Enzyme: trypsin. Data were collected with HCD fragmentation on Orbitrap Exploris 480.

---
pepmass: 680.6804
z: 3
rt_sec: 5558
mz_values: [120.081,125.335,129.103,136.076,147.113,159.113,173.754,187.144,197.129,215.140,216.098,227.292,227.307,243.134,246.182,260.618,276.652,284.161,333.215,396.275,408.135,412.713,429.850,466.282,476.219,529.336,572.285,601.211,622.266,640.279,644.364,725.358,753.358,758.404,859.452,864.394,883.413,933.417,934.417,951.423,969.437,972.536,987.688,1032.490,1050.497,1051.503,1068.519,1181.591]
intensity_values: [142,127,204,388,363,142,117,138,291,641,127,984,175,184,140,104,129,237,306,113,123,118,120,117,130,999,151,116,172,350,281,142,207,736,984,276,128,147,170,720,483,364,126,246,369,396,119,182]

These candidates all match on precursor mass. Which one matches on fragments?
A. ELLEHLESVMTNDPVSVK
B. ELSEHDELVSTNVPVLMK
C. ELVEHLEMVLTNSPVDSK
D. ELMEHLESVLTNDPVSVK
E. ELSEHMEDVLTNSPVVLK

Pick D, ELMEHLESVLTNDPVSVK.

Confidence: 99%
Ions assigned:
129.103,y1-H2O
147.113,y1
197.129,int PV
215.140,a2
216.098,int TN
243.134,b2
246.182,y2
284.161,int PVS
333.215,y3
476.219,b8-H2O²⁺
529.336,y5
622.266,b5-H2O
640.279,b5
644.364,y6
753.358,b6
758.404,y7
859.452,y8
864.394,b7-H2O
951.423,b8-H2O
969.437,b8
972.536,y9
1050.497,b9-H2O
1051.503,b9-H2O 13C
1068.519,b9
1181.591,b10